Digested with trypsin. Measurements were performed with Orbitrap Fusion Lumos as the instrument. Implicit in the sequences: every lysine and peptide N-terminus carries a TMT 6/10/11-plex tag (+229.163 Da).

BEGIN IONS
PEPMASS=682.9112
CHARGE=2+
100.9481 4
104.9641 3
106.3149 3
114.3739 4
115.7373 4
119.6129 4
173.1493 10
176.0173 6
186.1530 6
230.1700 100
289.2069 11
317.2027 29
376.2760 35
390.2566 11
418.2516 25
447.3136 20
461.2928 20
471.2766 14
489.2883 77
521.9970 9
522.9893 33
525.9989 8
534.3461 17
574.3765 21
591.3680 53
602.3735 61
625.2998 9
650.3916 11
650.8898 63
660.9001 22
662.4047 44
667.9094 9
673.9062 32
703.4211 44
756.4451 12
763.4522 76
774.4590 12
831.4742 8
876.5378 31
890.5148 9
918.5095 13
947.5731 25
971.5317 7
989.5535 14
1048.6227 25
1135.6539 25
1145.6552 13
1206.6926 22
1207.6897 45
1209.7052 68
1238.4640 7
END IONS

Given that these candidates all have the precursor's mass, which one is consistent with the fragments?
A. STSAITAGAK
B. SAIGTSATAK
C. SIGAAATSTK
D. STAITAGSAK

Option D: STAITAGSAK.

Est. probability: 99%
Peak annotations: [(230.1700, "tag ion"), (489.2883, "b3"), (763.4522, "y6"), (602.3735, "b4"), (591.3680, "y4"), (662.4047, "y5"), (703.4211, "b5"), (376.2760, "y1"), (673.9062, "p-H2O^2"), (876.5378, "y7"), (317.2027, "b1"), (418.2516, "b2"), (947.5731, "y8"), (1048.6227, "y9"), (574.3765, "a4"), (461.2928, "a3"), (447.3136, "y2"), (534.3461, "y3"), (471.2766, "b3-H2O"), (989.5535, "b9"), (918.5095, "b8"), (756.4451, "b6-H2O"), (774.4590, "b6"), (289.2069, "a1"), (390.2566, "a2"), (890.5148, "a8"), (831.4742, "b7"), (971.5317, "b9-H2O")]